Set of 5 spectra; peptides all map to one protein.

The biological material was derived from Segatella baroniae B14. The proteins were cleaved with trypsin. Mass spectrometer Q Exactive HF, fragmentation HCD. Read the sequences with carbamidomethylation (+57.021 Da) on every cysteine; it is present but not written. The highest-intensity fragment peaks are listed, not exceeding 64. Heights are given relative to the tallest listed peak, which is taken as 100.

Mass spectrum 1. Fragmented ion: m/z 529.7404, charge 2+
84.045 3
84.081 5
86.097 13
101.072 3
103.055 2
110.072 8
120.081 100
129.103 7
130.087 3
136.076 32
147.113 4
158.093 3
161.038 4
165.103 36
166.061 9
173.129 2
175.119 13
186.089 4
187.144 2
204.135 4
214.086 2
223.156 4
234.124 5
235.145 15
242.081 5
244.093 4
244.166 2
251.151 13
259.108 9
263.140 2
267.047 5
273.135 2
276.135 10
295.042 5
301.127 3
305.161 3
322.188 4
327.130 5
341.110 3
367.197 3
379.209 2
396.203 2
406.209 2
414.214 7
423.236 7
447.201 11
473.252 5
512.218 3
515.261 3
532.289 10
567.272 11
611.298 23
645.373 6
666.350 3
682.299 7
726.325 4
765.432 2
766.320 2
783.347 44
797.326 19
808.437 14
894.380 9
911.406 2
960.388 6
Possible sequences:
- FQGDGMTFR [0.99]
Peak labels: y(1) 175.119, y(2) 322.188, y(3) 423.236, y(5) 611.298, y(6) 726.325, y(7) 783.347, y(8) 911.406, b(2) 276.135, y(1)-NH3 158.093, y(3)-NH3 406.209, y(7)-NH3 766.320, y(8)-NH3 894.380, y(8)-H2O 2+ 447.201, b(2)-NH3 259.108, a(3) 305.161, int. QG 186.089, Imm-Q-NH3 84.045, Imm-Q 101.072, Imm-F 120.081
Probable second peptide in the scan: VYDDGMGFR, charge 2, m/z 530.23; its peaks: b(2) 263.140, y(3) 379.209, y(5) 567.272, y(6) 682.299, y(7) 797.326, y(8) 960.388

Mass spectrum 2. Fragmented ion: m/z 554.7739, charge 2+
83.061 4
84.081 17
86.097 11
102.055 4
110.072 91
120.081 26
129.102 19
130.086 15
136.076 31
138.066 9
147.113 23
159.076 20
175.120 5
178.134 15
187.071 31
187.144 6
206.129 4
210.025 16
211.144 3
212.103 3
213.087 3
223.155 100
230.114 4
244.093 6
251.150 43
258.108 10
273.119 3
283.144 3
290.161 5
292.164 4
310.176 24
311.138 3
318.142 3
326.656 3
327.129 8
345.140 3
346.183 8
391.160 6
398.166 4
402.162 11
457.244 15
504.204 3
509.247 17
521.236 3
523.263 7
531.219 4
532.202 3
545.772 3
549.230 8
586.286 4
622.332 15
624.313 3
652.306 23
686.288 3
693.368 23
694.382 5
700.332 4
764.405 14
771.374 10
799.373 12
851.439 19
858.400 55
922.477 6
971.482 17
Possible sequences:
- HISANEFYK [0.99]
Peak labels: y(1) 147.113, y(2) 310.176, y(3) 457.244, y(4) 586.286, y(5) 700.332, y(6) 771.374, y(7) 858.400, y(8) 971.482, b(2) 251.150, b(5) 523.263, b(6) 652.306, b(6) 2+ 326.656, b(7) 799.373, y(1)-H2O 129.102, y(1)-NH3 130.086, y(2)-H2O 292.164, b(6)-NH3 2+ 318.142, a(2) 223.155, a(6) 624.313, precursor-H2O 2+ 545.772, int. SA 159.076, int. NE 244.093, int. SAN 273.119, int. FY-CO 283.144, int. FY 311.138, int. NEF 391.160, int. SANE 402.162, Imm-K-NH3 84.081, Imm-L/I 86.097, Imm-E 102.055, Imm-H 110.072, Imm-F 120.081, Imm-Y 136.076
Probable second peptide in the scan: DAASAALYGNR, charge 2, m/z 554.77; its peaks: y(1) 175.120, b(2) 187.071, b(3) 258.108, b(4) 345.140, y(3) 346.183, y(4) 509.247, y(5) 622.332, y(6) 693.368, y(7) 764.405, y(8) 851.439, y(9) 922.477

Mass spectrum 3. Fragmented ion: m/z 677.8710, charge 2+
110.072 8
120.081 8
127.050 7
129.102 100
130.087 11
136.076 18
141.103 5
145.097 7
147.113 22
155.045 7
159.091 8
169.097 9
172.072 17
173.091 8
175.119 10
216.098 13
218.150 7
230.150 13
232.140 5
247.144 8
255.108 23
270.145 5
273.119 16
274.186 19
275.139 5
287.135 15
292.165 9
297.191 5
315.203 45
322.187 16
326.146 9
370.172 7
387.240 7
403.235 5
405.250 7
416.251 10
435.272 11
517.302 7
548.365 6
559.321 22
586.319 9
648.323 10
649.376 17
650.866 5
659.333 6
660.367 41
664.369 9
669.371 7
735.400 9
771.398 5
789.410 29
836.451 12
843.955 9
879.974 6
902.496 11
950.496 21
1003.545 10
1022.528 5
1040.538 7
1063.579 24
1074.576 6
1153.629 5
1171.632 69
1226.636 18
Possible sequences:
- KYINTAFTTPAK [0.99]
Peak labels: y(1) 147.113, y(2) 218.150, y(3) 315.203, y(4) 416.251, y(5) 517.302, y(6) 664.369, y(7) 735.400, y(8) 836.451, y(9) 950.496, y(10) 1063.579, y(11) 1226.636, b(2) 292.165, b(3) 405.250, b(9) 1040.538, y(1)-H2O 129.102, y(1)-NH3 130.087, y(3)-H2O 297.191, b(2)-NH3 275.139, b(3)-H2O 387.240, b(9)-H2O 1022.528, int. TPA 270.145, int. NTA 287.135, Imm-F 120.081, Imm-Y 136.076
Probable second peptide in the scan: GNTATNATKPATLETGVEVR, charge 3, m/z 677.36; its peaks: b(2) 172.072, y(1) 175.119, b(3) 273.119, y(2) 274.186, y(5) 559.321, y(6) 660.367, y(7) 789.410, y(8) 902.496, y(9) 1003.545, y(10) 1074.576, y(11) 1171.632

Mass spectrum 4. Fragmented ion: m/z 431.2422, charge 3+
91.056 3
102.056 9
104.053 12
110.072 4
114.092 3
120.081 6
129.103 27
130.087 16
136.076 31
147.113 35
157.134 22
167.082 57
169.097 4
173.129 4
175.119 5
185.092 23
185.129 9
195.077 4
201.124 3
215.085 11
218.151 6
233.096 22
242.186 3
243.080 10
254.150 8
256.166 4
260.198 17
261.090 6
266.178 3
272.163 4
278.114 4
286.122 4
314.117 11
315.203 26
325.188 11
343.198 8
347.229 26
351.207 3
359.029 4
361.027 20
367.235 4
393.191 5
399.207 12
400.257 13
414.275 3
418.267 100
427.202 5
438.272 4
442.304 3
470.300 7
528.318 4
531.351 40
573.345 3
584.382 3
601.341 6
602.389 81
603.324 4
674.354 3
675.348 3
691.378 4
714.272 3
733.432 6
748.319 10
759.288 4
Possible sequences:
- KVEIMYNVPAK [0.99]
Peak labels: y(1) 147.113, y(2) 218.151, y(3) 315.203, y(4) 414.275, y(5) 528.318, y(6) 691.378, b(4) 470.300, b(5) 601.341, y(1)-H2O 129.103, y(1)-NH3 130.087, y(2)-NH3 201.124, y(6)-NH3 674.354, a(4) 442.304, a(5) 573.345, Imm-E 102.056, Imm-M 104.053, Imm-Y 136.076
Probable second peptide in the scan: EMAIASIK, charge 2, m/z 431.74; its peaks: y(2) 260.198, b(2) 261.090, y(3) 347.229, y(4) 418.267, y(5) 531.351, y(6) 602.389, y(7) 733.432

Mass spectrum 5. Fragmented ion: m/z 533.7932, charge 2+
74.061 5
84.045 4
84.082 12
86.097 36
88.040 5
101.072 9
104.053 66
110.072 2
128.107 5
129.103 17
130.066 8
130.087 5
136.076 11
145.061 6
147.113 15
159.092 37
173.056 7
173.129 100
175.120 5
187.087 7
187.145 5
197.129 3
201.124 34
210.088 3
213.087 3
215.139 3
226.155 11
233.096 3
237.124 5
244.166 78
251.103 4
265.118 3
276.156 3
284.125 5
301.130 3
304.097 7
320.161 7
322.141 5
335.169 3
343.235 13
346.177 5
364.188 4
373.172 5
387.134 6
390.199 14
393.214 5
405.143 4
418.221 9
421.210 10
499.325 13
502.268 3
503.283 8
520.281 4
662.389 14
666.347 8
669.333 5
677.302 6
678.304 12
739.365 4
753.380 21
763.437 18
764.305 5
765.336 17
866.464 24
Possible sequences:
- TVISYINEK [0.99]
Peak labels: y(1) 147.113, y(2) 276.156, y(3) 390.199, y(4) 503.283, y(5) 666.347, y(6) 753.380, y(7) 866.464, b(2) 201.124, y(1)-H2O 129.103, y(1)-NH3 130.087, y(3)-NH3 373.172, a(1) 74.061, a(2) 173.129, int. ISY-H2O 346.177, int. ISY 364.188, Imm-E-H2O 84.045, Imm-K-NH3 84.082, Imm-L/I 86.097, Imm-Y 136.076
Probable second peptide in the scan: DGMTYGVVPK, charge 2, m/z 533.77; its peaks: b(2) 173.056, y(2) 244.166, b(3) 304.097, y(3) 343.235, b(4) 405.143, y(5) 499.325, y(6) 662.389, y(7) 763.437

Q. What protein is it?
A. Outer membrane protein beta-barrel domain-containing protein (PBR_0448, D8DUG8).

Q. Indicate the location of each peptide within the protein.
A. FQGDGMTFR (92-100), KVEIMYNVPAK (192-202), KYINTAFTTPAK (267-278), TVISYINEK (577-585), HISANEFYK (616-624).

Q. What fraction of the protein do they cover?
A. Coverage: 50 of 745 residues, 7%.